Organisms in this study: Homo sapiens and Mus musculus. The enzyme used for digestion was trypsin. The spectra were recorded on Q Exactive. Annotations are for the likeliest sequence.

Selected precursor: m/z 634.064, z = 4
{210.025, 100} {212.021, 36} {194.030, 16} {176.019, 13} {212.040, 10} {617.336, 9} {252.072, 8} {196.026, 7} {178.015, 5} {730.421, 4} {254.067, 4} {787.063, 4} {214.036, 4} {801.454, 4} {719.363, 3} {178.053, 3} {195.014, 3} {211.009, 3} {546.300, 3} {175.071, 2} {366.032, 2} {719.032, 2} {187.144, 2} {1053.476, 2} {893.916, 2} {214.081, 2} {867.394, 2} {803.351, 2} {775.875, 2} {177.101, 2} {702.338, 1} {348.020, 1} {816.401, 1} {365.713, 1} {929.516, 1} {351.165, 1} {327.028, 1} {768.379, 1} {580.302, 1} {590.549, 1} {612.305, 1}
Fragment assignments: {"175.071": "b2", "214.081": "b3-H2O", "365.713": "y6++", "546.300": "y4", "580.302": "y10++", "590.549": "y21++++", "612.305": "y22++++", "617.336": "y5", "702.338": "y12++", "719.032": "y19+++", "719.363": "y19+++ M+1", "730.421": "y6", "775.875": "y13++", "787.063": "y21+++", "801.454": "y7", "929.516": "y8"}
Potential peptides:
1) SSGFSGKGFKFDETEQALANERK: very likely, 90%
Modifications: none; Molecular formula: C110H169N31O38; Theoretical neutral mass: 2532.2245 Da; Matched intensity: 15%; Bond coverage: 11 of 22